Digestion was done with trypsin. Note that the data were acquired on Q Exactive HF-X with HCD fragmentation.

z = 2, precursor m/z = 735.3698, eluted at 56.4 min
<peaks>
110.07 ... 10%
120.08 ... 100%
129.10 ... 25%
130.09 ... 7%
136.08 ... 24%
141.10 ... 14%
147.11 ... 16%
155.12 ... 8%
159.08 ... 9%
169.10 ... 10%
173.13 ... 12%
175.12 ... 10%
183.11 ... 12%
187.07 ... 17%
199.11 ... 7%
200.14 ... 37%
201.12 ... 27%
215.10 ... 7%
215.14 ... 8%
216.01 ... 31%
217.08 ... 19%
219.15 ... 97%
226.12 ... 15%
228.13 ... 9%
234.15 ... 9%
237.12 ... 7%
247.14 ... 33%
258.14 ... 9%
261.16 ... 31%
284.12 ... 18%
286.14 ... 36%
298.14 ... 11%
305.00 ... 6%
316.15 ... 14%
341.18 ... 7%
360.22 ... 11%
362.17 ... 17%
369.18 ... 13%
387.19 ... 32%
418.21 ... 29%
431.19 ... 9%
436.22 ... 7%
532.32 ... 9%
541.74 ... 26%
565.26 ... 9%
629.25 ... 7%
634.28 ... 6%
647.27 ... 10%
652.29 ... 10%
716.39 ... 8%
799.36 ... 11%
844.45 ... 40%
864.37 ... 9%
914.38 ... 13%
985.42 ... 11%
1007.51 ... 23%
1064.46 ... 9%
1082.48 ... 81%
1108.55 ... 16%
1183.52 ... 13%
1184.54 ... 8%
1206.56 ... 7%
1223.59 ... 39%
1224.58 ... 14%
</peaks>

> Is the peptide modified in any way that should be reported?
No, nothing to report.

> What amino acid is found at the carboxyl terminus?
Lysine, symbol K.

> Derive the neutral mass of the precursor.
That works out to 1468.725 Da: (m/z − 1.00728) × 2.

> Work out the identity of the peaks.
immonium F = 120.08 | y1-H2O = 129.10 | y1-NH3 = 130.09 | immonium Y = 136.08 | y1 = 147.11 | a2 = 219.15 | b2 = 247.14 | y2 = 261.16 | internal-VDT-H2O = 298.14 | internal-VDT = 316.15 | y3 = 360.22 | b3 = 362.17 | y6 = 716.39 | y8 = 844.45 | y9 = 1007.51 | y11-NH3 = 1206.56 | y11 = 1223.59

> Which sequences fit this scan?
1. FVDTYGAENLVNK	99%